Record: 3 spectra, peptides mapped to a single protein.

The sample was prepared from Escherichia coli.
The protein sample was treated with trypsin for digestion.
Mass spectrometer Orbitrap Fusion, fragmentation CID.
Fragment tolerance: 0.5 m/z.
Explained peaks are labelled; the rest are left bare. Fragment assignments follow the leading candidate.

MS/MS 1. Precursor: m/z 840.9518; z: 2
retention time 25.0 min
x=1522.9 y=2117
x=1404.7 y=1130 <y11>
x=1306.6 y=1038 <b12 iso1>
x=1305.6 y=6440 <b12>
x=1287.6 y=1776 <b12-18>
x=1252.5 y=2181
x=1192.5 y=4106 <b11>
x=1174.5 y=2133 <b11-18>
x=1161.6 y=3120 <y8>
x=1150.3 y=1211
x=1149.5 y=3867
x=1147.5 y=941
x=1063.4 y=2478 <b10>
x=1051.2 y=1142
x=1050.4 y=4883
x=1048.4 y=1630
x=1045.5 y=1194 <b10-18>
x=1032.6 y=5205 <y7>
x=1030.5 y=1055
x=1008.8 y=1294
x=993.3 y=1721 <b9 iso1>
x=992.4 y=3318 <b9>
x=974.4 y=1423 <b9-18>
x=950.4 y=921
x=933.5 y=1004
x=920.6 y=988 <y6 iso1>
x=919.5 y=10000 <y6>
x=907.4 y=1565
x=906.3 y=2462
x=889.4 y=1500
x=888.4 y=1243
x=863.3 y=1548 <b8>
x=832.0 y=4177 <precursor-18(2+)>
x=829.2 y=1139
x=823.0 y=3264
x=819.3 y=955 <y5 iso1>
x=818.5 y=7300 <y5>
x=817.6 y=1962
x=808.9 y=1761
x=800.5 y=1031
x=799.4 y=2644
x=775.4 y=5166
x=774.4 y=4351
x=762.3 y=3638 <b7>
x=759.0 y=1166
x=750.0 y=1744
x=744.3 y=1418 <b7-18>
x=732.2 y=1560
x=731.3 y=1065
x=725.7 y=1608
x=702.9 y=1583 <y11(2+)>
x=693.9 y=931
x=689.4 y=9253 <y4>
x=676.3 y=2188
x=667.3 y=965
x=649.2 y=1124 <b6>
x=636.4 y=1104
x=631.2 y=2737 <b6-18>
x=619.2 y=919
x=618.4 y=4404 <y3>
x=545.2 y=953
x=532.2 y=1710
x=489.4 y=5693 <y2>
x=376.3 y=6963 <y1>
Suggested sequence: YLGGEELTEAEIK(+229.16)
Confidence in the match: 99%
Next best: none

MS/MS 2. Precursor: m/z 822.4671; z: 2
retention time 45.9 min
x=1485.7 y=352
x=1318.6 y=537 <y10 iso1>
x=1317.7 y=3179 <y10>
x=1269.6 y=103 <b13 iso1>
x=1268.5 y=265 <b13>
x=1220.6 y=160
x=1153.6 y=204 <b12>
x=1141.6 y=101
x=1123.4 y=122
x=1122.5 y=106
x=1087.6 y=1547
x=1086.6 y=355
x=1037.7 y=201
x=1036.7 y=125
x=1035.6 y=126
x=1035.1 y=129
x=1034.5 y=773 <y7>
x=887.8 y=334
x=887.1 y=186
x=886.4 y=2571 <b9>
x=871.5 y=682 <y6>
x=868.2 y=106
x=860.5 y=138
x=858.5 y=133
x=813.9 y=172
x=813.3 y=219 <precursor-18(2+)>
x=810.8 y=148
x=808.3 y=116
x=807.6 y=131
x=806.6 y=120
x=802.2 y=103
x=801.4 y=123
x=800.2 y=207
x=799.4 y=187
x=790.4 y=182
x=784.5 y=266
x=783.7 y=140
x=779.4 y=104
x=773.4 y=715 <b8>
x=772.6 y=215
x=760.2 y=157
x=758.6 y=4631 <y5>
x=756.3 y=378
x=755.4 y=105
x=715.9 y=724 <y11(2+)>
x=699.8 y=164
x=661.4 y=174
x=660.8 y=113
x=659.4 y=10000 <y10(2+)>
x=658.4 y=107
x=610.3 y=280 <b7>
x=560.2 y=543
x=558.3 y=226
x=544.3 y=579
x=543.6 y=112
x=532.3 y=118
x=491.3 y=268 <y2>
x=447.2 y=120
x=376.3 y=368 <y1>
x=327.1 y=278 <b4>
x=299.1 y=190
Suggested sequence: GGVIPGEYIPAVDK(+229.16)
Confidence in the match: 99%
Next best: none

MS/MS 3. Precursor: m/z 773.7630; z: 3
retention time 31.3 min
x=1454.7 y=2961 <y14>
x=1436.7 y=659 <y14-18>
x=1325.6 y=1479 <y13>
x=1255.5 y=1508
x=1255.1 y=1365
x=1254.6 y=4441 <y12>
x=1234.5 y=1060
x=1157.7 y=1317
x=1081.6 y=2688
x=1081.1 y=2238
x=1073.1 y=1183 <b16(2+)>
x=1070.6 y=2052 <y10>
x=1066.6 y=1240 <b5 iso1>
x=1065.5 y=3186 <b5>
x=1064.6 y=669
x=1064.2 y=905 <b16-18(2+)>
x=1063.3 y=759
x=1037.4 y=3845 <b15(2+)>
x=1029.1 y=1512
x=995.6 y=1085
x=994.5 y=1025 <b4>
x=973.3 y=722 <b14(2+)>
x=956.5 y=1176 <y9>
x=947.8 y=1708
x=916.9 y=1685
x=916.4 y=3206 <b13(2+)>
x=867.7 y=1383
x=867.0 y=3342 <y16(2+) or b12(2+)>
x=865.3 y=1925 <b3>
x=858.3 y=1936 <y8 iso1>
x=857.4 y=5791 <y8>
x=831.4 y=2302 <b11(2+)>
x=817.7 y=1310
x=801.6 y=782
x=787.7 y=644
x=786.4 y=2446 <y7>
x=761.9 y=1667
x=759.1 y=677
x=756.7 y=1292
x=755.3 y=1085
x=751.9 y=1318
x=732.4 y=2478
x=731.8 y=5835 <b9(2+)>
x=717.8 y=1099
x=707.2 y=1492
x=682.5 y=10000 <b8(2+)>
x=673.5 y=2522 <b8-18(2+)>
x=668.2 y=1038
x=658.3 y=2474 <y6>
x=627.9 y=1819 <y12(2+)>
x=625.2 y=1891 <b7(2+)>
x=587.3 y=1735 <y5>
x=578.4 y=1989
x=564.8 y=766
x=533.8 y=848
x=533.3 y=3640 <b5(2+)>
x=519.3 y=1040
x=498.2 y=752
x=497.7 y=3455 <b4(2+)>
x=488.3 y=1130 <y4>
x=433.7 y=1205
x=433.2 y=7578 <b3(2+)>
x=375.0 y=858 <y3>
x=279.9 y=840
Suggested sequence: (+229.16)-K(+229.16)YDEAPSNVAQAVIEAR
Confidence in the match: 99%
Next best: none

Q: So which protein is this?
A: Elongation factor G (fusA, P0A6N0).

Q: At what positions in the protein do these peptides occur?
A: YLGGEELTEAEIK (237-249), GGVIPGEYIPAVDK (542-555), KYDEAPSNVAQAVIEAR (686-702).

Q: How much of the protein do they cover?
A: 44 out of 704 residues (6%).